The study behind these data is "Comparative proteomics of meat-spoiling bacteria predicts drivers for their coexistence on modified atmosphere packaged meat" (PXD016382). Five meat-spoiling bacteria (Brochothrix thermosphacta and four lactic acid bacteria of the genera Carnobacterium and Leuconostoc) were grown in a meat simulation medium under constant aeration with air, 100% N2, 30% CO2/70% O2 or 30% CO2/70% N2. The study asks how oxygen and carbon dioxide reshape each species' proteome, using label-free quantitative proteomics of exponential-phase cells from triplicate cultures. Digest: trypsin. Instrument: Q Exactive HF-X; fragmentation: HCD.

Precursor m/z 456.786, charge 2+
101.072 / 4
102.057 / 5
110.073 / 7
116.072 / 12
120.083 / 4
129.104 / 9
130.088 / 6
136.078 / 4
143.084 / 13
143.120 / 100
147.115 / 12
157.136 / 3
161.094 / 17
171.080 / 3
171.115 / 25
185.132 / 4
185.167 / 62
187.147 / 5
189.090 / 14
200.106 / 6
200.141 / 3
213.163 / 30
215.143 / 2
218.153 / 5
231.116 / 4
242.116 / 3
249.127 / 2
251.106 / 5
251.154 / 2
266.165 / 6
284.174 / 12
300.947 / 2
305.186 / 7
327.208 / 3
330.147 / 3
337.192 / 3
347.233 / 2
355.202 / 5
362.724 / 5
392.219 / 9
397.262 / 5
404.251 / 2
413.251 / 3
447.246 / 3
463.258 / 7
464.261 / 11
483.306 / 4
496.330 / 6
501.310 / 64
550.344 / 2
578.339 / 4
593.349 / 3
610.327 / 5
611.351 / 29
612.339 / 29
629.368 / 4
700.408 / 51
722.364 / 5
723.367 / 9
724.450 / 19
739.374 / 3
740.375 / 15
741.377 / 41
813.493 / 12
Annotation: 147.115 [y1], 347.233 [y3], 404.251 [y4], 501.310 [y5], 629.368 [y6], 700.408 [y7], 813.493 [y8], 213.163 [b2], 129.104 [y1-H2O], 130.088 [y1-NH3], 612.339 [y6-NH3], 185.167 [a2], 242.116 [PGS internal], 355.202 [PGSI internal], 101.072 [imm Q]
Shortlist:
1. VLAQPGSIK (99%)
Modified residues: none
Formula: C41H73N11O12
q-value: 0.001
Observed mass: 911.557 Da
Specificity: one end was not made by the enzyme
Residues the ladder does not order: S7-I8